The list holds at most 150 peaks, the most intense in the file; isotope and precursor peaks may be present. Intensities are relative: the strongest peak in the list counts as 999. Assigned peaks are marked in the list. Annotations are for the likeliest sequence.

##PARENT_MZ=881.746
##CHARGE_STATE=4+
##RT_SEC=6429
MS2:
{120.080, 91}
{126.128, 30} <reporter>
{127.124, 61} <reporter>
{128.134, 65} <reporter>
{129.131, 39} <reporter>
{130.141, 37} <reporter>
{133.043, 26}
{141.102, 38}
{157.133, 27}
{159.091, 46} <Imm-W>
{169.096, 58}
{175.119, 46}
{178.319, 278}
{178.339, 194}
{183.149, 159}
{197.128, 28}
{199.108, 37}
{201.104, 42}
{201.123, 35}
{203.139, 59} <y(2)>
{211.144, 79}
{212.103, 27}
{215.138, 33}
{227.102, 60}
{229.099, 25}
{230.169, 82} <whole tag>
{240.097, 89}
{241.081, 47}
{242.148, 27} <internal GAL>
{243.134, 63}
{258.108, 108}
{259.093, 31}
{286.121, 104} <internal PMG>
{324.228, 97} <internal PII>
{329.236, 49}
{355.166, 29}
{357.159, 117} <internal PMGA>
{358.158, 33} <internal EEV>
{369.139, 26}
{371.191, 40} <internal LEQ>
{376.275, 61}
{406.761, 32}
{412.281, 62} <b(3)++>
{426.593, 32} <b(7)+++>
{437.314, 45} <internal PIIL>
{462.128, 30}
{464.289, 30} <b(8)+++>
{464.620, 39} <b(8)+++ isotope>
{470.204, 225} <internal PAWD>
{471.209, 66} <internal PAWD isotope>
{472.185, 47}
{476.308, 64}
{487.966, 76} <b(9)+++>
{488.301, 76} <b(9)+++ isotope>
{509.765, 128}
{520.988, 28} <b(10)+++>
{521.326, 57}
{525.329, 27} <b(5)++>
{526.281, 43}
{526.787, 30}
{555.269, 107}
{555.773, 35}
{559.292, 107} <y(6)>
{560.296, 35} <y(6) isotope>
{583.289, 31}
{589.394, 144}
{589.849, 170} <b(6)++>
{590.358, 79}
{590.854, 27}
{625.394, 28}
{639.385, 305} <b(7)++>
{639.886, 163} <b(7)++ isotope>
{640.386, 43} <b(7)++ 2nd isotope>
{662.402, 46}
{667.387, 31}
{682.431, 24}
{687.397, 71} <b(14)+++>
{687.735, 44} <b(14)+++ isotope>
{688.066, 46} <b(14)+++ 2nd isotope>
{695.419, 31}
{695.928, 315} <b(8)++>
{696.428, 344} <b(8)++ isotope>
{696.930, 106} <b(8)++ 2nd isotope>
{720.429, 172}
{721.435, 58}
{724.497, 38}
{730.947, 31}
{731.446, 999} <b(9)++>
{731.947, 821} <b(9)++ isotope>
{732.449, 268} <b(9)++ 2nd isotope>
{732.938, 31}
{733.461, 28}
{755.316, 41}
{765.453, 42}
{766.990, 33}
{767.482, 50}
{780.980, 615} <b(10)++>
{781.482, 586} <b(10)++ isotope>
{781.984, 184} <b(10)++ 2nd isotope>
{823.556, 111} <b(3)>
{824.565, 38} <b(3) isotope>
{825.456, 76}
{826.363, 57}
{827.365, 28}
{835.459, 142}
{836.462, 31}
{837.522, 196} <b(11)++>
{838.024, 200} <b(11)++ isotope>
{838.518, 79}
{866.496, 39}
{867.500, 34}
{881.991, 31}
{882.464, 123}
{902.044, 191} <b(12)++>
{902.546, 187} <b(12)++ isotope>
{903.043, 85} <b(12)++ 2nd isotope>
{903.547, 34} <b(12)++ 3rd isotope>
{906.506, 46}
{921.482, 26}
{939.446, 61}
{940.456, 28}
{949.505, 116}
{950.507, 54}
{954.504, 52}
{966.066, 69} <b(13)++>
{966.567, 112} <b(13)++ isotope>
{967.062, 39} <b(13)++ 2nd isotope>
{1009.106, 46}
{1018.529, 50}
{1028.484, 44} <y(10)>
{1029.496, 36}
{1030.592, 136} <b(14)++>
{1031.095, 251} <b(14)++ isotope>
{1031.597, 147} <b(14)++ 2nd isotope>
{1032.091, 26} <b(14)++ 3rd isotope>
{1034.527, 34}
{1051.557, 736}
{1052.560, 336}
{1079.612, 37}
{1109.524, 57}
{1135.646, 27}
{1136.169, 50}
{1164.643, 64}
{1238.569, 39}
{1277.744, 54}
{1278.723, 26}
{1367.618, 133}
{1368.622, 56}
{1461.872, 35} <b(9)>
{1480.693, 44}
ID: (tmt)-K(tmt)HVPEEVLAVLEQEPIILPAWDPMGALA
Reliability: 99%
Modifications: a TMT 6/10/11-plex tag on the N-terminus and a TMT 6/10/11-plex tag on K1
Molecular formula: C158[13C]8H265N35[15N]2O44S
Theoretical neutral mass: 3522.9566 Da
Intensity explained: 58%
Bonds covered: 14 of 27
From protein: Bleomycin hydrolase (BLMH, Q13867)
Protein's organism: Homo sapiens
Stretches of unproven order: K1-V3, P4-E5, P15-L18, P19-D22, P23-A26, L27-A28

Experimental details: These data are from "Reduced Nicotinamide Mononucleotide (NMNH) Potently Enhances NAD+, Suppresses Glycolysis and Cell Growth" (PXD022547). Organism: Homo sapiens. Recorded for this sample: material: cultured cells. Protease for the digest: trypsin. For these measurements the instrument was Orbitrap Fusion Lumos and fragmentation was done by HCD.